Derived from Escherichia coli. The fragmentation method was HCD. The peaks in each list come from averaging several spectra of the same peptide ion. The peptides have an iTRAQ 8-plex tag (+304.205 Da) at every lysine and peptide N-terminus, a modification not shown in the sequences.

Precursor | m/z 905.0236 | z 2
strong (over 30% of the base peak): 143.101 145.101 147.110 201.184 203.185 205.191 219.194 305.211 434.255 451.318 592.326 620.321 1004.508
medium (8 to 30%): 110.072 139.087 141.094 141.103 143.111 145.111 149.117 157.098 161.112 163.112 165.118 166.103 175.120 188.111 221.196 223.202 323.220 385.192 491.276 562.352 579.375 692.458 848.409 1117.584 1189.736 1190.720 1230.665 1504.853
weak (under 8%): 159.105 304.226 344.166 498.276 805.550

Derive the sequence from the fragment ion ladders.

Precursor neutral mass is 1808.033 Da (m/z 905.0236, charge state 2+).

y ladder, starting at 19.018 for water plus a proton, read from the C-terminus:
y1 451.318: +432.300 = K(+304.21)
y2 579.375: +128.057 = Q
y3 692.458: +113.083 = L/I
y4 805.550: +113.092 = L/I
y 1189.736: +384.186 = a gap (residues unknown)
What is left from the last y ion to MH+: 619.30 = a gap (residues unknown)

b series read N-terminus first; origin at a proton (1.007):
b1 434.255: +433.248 = E with the terminal +304.21
b2 491.276: +57.021 = G
b3 620.321: +129.045 = E
b5 848.409: +228.088 = a gap consistent with M + P, or N + N
b 1004.508: +156.099 = a gap consistent with R, or G + V
b 1117.584: +113.076 = L/I
b 1230.665: +113.081 = L/I
Subtract the last b ion from the whole peptide (MH+, less water): 560.36 = a gap consistent with K(+304.21) + Q

Sequence with mass gaps: EGE[228.088 Da][156.099 Da]LLQK. L is written for L/I.

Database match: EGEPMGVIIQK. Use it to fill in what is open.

228.088 Da is PM, whose residues add up to 228.093.
156.099 Da is GV, whose residues add up to 156.090.
Whole peptide: calculated 1808.033 Da, measured 1808.033.

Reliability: 99%
Matched peaks: whole tag = 305.21, internal-PMGV = 385.19, b1 = 434.26, y1 = 451.32, b2 = 491.28, internal-PMGVI = 498.28, y2-NH3 = 562.35, y2 = 579.38, a3 = 592.33, b3 = 620.32, y3 = 692.46, y4 = 805.55, b5 = 848.41, b7 = 1004.51, b8 = 1117.58, y8 = 1189.74, y8 M+1 = 1190.72, b9 = 1230.67